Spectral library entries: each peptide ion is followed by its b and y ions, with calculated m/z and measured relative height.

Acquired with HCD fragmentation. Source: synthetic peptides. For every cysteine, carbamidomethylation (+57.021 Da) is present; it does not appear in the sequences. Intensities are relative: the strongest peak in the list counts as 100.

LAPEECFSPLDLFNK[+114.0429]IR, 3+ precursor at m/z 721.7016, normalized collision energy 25
peak 989.988 / 100 = y15²⁺
peak 644.384 / 71 = y4
peak 791.452 / 61 = y5
peak 1019.563 / 42 = y7
peak 175.119 / 29 = y1
peak 615.354 / 29 = y9²⁺
peak 904.536 / 29 = y6
peak 185.128 / 23 = b2
peak 812.419 / 23 = y12²⁺
peak 288.203 / 19 = y2
peak 396.230 / 16 = y5²⁺
peak 530.341 / 16 = y3
peak 452.772 / 13 = y6²⁺
peak 658.870 / 13 = y10²⁺
peak 1229.700 / 13 = y9
peak 510.285 / 10 = y7²⁺
peak 876.941 / 10 = y13²⁺
peak 1259.561 / 10 = b11

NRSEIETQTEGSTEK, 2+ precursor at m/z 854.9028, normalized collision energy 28
peak 521.257 / 100 = y5
peak 147.113 / 67 = y1
peak 729.353 / 67 = b6
peak 958.459 / 67 = b8
peak 1188.549 / 67 = b10
peak 377.203 / 33 = y3
peak 980.453 / 33 = y9

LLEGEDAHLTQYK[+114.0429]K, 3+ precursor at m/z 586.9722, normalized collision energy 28
peak 766.871 / 100 = y12²⁺
peak 702.349 / 39 = y11²⁺
peak 823.413 / 34 = y13²⁺
peak 227.175 / 25 = b2
peak 781.420 / 12 = y5
peak 147.113 / 9 = y1
peak 552.314 / 8 = y3
peak 894.504 / 8 = y6
peak 389.251 / 6 = y2
peak 551.804 / 6 = y8²⁺
peak 609.317 / 5 = y9²⁺
peak 1031.563 / 5 = y7
peak 356.218 / 4 = b3
peak 516.285 / 4 = y7²⁺
peak 673.839 / 3 = y10²⁺
peak 680.373 / 3 = y4
peak 413.239 / 2 = b4
peak 1102.600 / 2 = y8

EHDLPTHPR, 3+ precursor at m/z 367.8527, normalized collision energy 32
peak 272.172 / 100 = y2
peak 175.119 / 36 = y1
peak 409.231 / 29 = y3
peak 607.331 / 29 = y5
peak 304.169 / 23 = y5²⁺
peak 510.278 / 23 = y4
peak 382.136 / 19 = b3
peak 267.109 / 14 = b2
peak 205.119 / 12 = y3²⁺
peak 495.220 / 12 = b4
peak 255.643 / 2 = y4²⁺
peak 360.711 / 1 = y6²⁺
peak 693.320 / 1 = b6
peak 720.415 / 1 = y6
peak 835.442 / 1 = y7

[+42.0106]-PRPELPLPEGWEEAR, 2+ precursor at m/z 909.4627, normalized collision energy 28
peak 246.156 / 100 = y2
peak 296.172 / 95 = b2
peak 1183.574 / 92 = y10
peak 1071.583 / 81 = b9
peak 747.342 / 75 = y6
peak 845.488 / 68 = b7
peak 1522.754 / 58 = y13
peak 522.267 / 55 = b4
peak 1296.658 / 45 = y11
peak 635.351 / 42 = b5
peak 973.437 / 40 = y8
peak 1572.769 / 40 = b13
peak 375.199 / 37 = y3
peak 175.119 / 35 = y1
peak 1443.727 / 33 = b12
peak 761.880 / 19 = y13²⁺
peak 1128.605 / 16 = b10
peak 1314.684 / 16 = b11

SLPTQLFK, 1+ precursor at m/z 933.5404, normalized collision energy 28
peak 733.424 / 100 = y6
peak 407.265 / 16 = y3
peak 640.366 / 14 = b6
peak 527.282 / 12 = b5
peak 535.324 / 10 = y4
peak 294.181 / 4 = y2
peak 787.435 / 4 = b7
peak 636.372 / 3 = y5
peak 147.113 / 2 = y1

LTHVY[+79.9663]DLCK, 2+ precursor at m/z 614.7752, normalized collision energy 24
peak 507.709 / 100 = y7²⁺
peak 558.233 / 29 = y8²⁺
peak 877.353 / 18 = y6
peak 778.284 / 16 = y5
peak 147.113 / 10 = y1
peak 420.228 / 10 = y3
peak 809.323 / 9 = b6
peak 352.198 / 8 = b3
peak 1014.411 / 8 = y7
peak 1082.438 / 8 = b8
peak 451.266 / 7 = b4
peak 307.143 / 3 = y2

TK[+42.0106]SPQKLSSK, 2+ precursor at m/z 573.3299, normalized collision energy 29
peak 874.499 / 100 = y8
peak 272.160 / 59 = b2
peak 787.467 / 58 = y7
peak 359.193 / 41 = b3
peak 522.806 / 14 = y9²⁺
peak 234.145 / 12 = y2
peak 147.113 / 11 = y1
peak 321.177 / 11 = y3
peak 437.753 / 10 = y8²⁺
peak 912.515 / 8 = b8
peak 434.261 / 6 = y4
peak 562.356 / 6 = y5
peak 825.483 / 6 = b7
peak 394.237 / 4 = y7²⁺
peak 999.547 / 4 = b9
peak 690.414 / 2 = y6

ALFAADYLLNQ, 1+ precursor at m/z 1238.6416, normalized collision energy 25
peak 752.361 / 100 = b7
peak 865.445 / 91 = b8
peak 978.529 / 38 = b9
peak 589.298 / 26 = b6
peak 374.203 / 13 = y3
peak 474.271 / 13 = b5
peak 332.197 / 11 = b3
peak 650.351 / 10 = y5
peak 261.119 / 7 = y2